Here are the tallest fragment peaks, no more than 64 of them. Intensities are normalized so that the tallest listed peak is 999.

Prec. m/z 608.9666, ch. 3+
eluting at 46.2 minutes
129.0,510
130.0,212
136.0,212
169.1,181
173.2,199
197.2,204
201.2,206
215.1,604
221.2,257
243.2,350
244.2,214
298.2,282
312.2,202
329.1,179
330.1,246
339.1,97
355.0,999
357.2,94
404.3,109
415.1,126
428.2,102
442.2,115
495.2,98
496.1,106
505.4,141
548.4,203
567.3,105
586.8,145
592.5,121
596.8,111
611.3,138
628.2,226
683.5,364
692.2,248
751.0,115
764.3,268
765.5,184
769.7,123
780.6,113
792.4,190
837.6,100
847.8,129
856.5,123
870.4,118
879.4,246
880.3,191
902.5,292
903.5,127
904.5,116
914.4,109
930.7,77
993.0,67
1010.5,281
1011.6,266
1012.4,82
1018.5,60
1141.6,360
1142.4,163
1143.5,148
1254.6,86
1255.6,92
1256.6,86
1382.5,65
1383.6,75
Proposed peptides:
* IESIQLMMDSETGRSK (prob. 0.99)
Molecular formula: C74H129N21O28S2
Mass error: +1.2 ppm
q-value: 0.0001
Neutral mass: 1823.878 Da
Residues whose order the peaks leave open: S10-E11, T12-K16
Fragment ions: 548.4 y5; 764.3 y7; 879.4 y8; 1010.5 y9; 1141.6 y10; 1254.6 y11; 628.2 y11^2+; 1382.5 y12; 692.2 y12^2+; 856.5 y15^2+; 243.2 b2; 330.1 b3; 129.0 y1-18; 312.2 b3-18; 215.1 a2; 1142.4 y10 iso1

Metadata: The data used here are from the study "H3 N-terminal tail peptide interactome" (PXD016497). organism=Xenopus laevis. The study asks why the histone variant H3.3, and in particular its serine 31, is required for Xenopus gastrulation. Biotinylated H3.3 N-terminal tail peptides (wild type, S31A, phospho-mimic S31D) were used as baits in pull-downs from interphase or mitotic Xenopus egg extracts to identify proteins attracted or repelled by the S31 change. Conditions of this sample: material: egg extract; extract: biotinylated H3.3 N-terminal tail peptide pull-down, streptavidin beads. The proteins had been digested by trypsin. Instrument = Orbitrap Fusion; fragmentation = HCD. The fragment scans are low resolution (about ±0.5 m/z).